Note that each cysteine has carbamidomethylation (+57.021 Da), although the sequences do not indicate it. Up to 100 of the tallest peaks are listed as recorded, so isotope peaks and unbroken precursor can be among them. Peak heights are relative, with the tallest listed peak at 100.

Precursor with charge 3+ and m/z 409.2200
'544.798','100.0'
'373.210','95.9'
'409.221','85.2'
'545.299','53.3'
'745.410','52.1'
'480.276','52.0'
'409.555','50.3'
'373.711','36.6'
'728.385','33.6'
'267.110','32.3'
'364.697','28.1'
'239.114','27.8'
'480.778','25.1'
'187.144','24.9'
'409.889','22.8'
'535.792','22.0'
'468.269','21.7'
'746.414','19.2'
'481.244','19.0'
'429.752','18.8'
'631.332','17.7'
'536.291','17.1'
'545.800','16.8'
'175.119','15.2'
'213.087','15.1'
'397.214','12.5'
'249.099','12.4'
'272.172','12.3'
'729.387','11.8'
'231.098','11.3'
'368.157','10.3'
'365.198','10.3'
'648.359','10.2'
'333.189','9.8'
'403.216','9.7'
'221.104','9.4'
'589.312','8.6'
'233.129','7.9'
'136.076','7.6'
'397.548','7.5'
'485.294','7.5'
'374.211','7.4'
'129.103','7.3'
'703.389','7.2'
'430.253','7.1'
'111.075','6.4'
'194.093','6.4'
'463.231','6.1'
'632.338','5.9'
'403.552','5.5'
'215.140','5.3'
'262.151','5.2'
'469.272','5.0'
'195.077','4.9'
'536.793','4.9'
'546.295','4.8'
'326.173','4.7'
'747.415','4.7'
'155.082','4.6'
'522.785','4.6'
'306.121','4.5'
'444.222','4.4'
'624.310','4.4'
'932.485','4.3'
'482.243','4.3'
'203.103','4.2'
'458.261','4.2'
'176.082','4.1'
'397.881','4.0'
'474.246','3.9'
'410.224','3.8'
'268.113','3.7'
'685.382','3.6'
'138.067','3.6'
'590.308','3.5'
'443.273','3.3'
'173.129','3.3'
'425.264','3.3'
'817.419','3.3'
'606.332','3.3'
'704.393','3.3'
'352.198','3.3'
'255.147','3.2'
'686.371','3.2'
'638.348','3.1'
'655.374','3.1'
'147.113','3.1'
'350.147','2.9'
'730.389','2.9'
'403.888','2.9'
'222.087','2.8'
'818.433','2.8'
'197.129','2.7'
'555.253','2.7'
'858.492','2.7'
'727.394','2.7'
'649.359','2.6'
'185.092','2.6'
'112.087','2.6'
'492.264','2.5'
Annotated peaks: 544.80 y9++, 373.21 y6++, 409.22 precursor+++, 545.30 y9++ iso1, 745.41 y6, 480.28 y8++, 409.56 precursor+++ iso1, 373.71 y6++ iso1, 728.39 y6-NH3, 267.11 b2, 364.70 y6-NH3++, 239.11 a2, 480.78 y8++ iso1, 187.14 int TL-CO, 409.89 precursor+++ iso2, 535.79 y9-H2O++, 468.27 y4-NH3, 746.41 y6 iso1, 481.24 b4, 429.75 y7++, 631.33 y5-NH3, 536.29 y9-H2O++ iso1, 545.80 y9++ iso2, 175.12 y1, 213.09 int ET-H2O, 249.10 b2-H2O, 272.17 y2, 729.39 y6-NH3 iso1, 231.10 int ET, 368.16 b3, 365.20 y6-NH3++ iso1, 648.36 y5, 403.22 precursor-H2O+++, 136.08 imm Y, 485.29 y4, 374.21 int LPY, 430.25 y7++ iso1, 463.23 b4-H2O, 632.34 y5-NH3 iso1, 403.55 precursor-H2O+++ iso1, 215.14 int TL, 469.27 y4-NH3 iso1, 536.79 y9-H2O++ iso2, 747.42 y6 iso2, 482.24 b4 iso1, 203.10 int ET-CO, 474.25 int PYGR, 410.22 precursor+++ iso3, 268.11 b2 iso1, 255.15 y2-NH3, 350.15 b3-H2O, 730.39 y6-NH3 iso2, 403.89 precursor-H2O+++ iso2, 197.13 int TL-H2O, 858.49 y7, 649.36 y5 iso1, 112.09 imm R-NH3
Match: HETLPYGRPR [99%]
Chemical formula: C54H84N18O15 | Monoisotopic mass: 1224.6364 Da | Precursor mass error: +1.5 ppm | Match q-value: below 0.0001 | Species: Homo sapiens | Order not shown by the fragments: G7-R8

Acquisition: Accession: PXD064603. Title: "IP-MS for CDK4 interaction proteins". The sample is from Homo sapiens. Experimental condition: strain: HEK-293T; material: cells; genotype: Flag empty vector; treatment: anti-Flag immunoprecipitation; time: 48 h after transfection; extract: Flag M2-agarose pull-down, SDS-PAGE. The protease here was trypsin. The fragmentation method was HCD, and the measurements were made on Orbitrap Fusion Lumos.